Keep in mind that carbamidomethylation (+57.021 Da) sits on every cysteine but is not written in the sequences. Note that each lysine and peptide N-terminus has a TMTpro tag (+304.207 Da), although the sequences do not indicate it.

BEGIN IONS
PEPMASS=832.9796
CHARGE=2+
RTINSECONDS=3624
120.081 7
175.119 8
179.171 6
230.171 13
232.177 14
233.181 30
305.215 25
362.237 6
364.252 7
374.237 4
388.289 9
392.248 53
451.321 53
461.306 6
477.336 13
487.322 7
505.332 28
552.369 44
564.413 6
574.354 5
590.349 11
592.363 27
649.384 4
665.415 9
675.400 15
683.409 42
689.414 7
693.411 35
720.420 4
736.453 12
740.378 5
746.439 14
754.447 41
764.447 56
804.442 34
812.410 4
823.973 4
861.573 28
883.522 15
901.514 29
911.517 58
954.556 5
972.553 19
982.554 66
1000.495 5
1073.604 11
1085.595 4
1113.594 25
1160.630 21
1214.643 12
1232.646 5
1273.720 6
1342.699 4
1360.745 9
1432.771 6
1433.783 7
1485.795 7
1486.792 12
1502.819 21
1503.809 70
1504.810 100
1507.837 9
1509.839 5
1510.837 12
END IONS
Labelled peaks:
451.321 → y1 +K
552.369 → y2 +T
683.409 → y3 +M
754.447 → y4 +A
901.514 → y5 +F
972.553 → y6 +A
1073.604 → y7 +T
1160.630 → y8 +S
1273.720 → y9 +I
392.248 → b1 +S
505.332 → b2 +I
592.363 → b3 +S
693.411 → b4 +T
764.447 → b5 +A
911.517 → b6 +F
982.554 → b7 +A
1113.594 → b8 +M
1214.643 → b9 +T
487.322 → b2-H2O
574.354 → b3-H2O
675.400 → b4-H2O
746.439 → b5-H2O
364.252 → a1
477.336 → a2
665.415 → a4
736.453 → a5
883.522 → a6
954.556 → a7
1085.595 → a8
823.973 → prec-H2O++
120.081 → imm(F)
305.215 → whole tag
Putative IDs:
1. SISTAFAMTK - 0.99
PTMs: only the fixed ones
Formula: C62[13C]14H127N13[15N]4O21S
Theoretical neutral mass: 1663.9464 Da
Explained intensity: 62%
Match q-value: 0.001
Order taken from the database: none

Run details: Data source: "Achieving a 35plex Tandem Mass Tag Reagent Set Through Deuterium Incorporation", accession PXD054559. Organism: Homo sapiens. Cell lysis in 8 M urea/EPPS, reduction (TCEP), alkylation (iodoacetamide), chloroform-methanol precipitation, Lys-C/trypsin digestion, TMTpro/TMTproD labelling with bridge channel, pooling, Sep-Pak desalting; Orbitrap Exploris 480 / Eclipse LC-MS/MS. Sample details: material: cells. The sample was digested using trypsin. Spectra were acquired by HCD fragmentation.